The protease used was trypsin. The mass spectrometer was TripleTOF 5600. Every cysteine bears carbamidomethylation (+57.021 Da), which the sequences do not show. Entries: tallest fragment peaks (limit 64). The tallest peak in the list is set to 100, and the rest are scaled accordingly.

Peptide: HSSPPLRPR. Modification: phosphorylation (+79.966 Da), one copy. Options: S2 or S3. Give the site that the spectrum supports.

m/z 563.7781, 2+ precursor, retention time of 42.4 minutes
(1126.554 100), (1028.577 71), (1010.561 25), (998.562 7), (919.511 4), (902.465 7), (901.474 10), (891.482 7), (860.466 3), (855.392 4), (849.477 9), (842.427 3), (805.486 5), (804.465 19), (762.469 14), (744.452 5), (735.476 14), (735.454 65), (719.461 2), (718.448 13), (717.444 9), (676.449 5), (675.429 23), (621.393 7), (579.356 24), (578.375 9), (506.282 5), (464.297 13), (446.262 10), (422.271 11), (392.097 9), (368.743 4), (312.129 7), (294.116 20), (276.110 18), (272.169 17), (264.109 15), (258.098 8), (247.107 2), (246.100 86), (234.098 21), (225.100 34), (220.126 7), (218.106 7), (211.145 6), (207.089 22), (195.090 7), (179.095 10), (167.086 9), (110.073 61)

Checked against b_2 at 225.100 and y_7 at 902.465: S3 fits, no fit for S2. The site is S3: HSS(ph)PPLRPR.

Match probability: 0.98
Interpreted peaks:
ion	m/z
y_2	272.169
y_6	735.454
y_7	902.465
b_2	225.100
b_3	392.097
b_7	855.392
y_5-NH3	621.393
y_6-NH3	718.448
y_8-H3PO4++	446.262
b_2-H2O	207.089
b_3-H3PO4	294.116
precursor	1126.554
internal PPLR	464.297
Imm-H	110.073